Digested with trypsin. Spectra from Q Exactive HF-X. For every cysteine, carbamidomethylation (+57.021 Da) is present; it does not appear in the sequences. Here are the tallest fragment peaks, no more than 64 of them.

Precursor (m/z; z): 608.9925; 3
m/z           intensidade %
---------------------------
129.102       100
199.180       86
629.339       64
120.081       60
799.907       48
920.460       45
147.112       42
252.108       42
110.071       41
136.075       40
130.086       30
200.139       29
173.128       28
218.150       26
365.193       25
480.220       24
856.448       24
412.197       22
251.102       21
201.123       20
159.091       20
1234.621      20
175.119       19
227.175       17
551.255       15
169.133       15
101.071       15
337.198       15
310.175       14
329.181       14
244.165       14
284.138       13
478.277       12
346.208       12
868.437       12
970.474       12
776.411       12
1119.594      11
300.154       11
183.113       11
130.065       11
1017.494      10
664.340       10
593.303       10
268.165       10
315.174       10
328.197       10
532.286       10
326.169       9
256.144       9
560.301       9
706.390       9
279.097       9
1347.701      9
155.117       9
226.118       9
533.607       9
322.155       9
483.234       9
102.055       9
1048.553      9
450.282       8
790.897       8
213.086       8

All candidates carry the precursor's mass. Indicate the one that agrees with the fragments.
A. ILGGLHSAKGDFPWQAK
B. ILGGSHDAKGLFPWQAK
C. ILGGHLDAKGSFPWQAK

(C)
How many b and y ions does each candidate match? 11 for A, 10 for B and 18 for C.

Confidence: 0.90
Interpreted peaks: 147.11 y1; 218.15 y2; 346.21 y3; 532.29 y4; 629.34 y5; 315.17 y5 2+; 776.41 y6; 920.46 y8; 1048.55 y9; 1119.59 y10; 560.30 y10 2+; 1234.62 y11; 1347.70 y12; 799.91 y15 2+; 533.61 y15 3+; 856.45 y16 2+; 227.18 b2; 478.28 b5; 706.39 b7; 129.10 y1-H2O; 130.09 y1-NH3; 200.14 y2-H2O; 201.12 y2-NH3; 328.20 y3-H2O; 329.18 y3-NH3; 790.90 y15-H2O 2+; 199.18 a2; 450.28 a5; 252.11 internal GGH; 256.14 internal PW-CO; 284.14 internal PW; 300.15 internal LDA; 365.19 internal LGGH; 412.20 internal PWQ; 483.23 internal PWQA; 101.07 immonium Q; 110.07 immonium H; 120.08 immonium F; 159.09 immonium W